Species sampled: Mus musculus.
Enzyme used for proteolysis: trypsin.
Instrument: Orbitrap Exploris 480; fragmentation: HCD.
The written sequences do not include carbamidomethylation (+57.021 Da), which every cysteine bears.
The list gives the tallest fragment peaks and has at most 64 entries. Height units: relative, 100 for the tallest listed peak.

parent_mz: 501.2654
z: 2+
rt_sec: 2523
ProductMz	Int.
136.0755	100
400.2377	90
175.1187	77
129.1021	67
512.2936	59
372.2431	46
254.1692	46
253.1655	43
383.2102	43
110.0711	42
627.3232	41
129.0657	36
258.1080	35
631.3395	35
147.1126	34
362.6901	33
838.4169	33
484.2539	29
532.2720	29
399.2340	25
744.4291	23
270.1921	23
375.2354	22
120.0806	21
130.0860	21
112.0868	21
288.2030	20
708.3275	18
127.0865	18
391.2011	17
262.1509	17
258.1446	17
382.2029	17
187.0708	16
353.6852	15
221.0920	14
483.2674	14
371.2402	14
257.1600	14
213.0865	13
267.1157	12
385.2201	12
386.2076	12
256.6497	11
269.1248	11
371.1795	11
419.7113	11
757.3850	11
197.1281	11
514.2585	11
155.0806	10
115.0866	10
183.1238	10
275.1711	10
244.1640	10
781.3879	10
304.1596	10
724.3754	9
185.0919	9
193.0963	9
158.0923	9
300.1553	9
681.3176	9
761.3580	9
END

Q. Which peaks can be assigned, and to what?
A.
147.1126 y1 +K
275.1711 y2 +Q
532.2720 y4 +EQ
631.3395 y5 +V
744.4291 y6 +L
129.0657 b2 +AG
258.1080 b3 +E
129.1021 y1-H2O
130.0860 y1-NH3
257.1600 y2-H2O
258.1446 y2-NH3
385.2201 y3-H2O
514.2585 y4-H2O

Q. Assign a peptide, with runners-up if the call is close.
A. AGELVEQQK - confident, 99%

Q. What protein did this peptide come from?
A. Activator of basal transcription 1 (Abt1, Q9QYL7), residues 4 to 12.

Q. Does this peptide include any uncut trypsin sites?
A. Zero.

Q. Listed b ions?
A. b2 and b3.